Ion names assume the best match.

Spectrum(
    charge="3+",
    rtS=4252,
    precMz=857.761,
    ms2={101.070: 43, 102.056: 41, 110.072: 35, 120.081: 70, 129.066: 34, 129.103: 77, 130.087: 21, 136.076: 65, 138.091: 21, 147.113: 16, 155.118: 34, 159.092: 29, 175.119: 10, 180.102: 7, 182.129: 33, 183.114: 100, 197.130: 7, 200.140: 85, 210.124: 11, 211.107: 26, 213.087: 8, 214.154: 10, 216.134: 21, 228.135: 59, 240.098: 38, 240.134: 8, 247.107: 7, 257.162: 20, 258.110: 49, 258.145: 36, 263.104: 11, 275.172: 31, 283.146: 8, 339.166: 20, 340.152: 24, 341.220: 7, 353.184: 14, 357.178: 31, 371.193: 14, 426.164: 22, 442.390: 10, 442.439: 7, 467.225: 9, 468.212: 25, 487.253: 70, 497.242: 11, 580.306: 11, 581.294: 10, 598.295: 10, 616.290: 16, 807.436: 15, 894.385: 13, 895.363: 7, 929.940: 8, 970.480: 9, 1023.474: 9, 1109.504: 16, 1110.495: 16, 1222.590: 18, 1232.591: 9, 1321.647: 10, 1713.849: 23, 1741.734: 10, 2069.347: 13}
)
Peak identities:
200.140,a2
129.103,y1-H2O
120.081,imm(F)
487.253,y4
136.076,imm(Y)
228.135,b2
258.110,int(EQ)
101.070,a1
102.056,imm(E)
240.098,int(EQ-H2O)
258.145,y2-NH3
275.172,y2
357.178,b3
211.107,b2-NH3
468.212,b4-NH3
340.152,b3-NH3
426.164,int(YFD)
130.087,y1-NH3
138.091,y2++
216.134,int(SK)
257.162,y2-H2O
339.166,b3-H2O
1222.590,y10
147.113,y1
616.290,y5
1109.504,y9
807.436,b7-H2O
371.193,int(EQI)
353.184,int(EQI-H2O)
894.385,y7
210.124,b2-H2O
263.104,int(FD)
580.306,b5-H2O
581.294,b5-NH3
1321.647,y11
467.225,b4-H2O
1232.591,b10-H2O
213.087,int(PD)
341.220,int(QIV)
Potential peptides:
1. QVEQIVQYFDVLSKYDEPDQK: near certain
Bond coverage: 10 of 20
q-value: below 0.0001

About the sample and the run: Experimental condition: material: cell pellet. Peptides were generated by digestion with trypsin. Run on Q Exactive.